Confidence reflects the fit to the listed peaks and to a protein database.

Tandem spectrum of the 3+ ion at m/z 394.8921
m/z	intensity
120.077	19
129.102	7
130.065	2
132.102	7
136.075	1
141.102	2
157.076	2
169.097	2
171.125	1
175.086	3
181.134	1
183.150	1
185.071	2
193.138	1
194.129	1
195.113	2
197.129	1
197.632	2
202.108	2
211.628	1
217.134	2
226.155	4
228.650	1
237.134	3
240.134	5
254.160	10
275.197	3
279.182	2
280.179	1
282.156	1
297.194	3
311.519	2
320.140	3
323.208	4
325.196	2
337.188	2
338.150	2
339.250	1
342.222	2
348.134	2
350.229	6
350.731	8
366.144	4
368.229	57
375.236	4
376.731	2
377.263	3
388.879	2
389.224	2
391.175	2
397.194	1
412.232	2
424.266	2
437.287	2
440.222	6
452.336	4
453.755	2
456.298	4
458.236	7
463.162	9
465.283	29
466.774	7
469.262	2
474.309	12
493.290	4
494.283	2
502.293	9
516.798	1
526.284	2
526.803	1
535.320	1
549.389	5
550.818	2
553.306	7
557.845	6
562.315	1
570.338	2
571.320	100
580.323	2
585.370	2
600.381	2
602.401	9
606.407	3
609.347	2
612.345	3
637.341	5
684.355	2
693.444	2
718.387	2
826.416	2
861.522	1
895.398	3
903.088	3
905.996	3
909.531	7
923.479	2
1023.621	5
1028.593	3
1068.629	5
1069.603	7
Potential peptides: {"KPAAPFPRGEL": "confident"}
Modified residues: none
Formula: C55H87N15O14
Theoretical neutral mass: 1181.6557 Da
Error: -1.0 ppm
Explained intensity: 48%
Bond coverage: 6 of 10
Neutral mass: 1181.654 Da
Ions assigned: y5 571.320 | b4 368.229 | b5 465.283 | internal PR 254.160 | y1 132.102 | y5-H2O 553.306 | internal PRGE 440.222 | internal PAA 240.134 | b2 226.155 | b3 297.194 | b6 612.345 | b3-H2O 279.182 | internal PAAP 337.188 | y6 718.387 | internal PA-CO 141.102 | b10++ 526.284 | a5 437.287 | internal PA 169.097

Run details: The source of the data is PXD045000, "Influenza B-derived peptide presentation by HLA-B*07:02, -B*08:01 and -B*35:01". The biological material was derived from Homo sapiens. Recorded for this sample: strain: C1R.B*07:02; material: B-lymphoblastoid cells; genotype: transfected with HLA-B*07:02; treatment: uninfected; extract: HLA class I peptides immunopurified with W6/32 antibody; fraction: pool 6. The peptides under study were measured in the absence of a protease digestion step. The mass spectrometer used for acquisition was Q Exactive.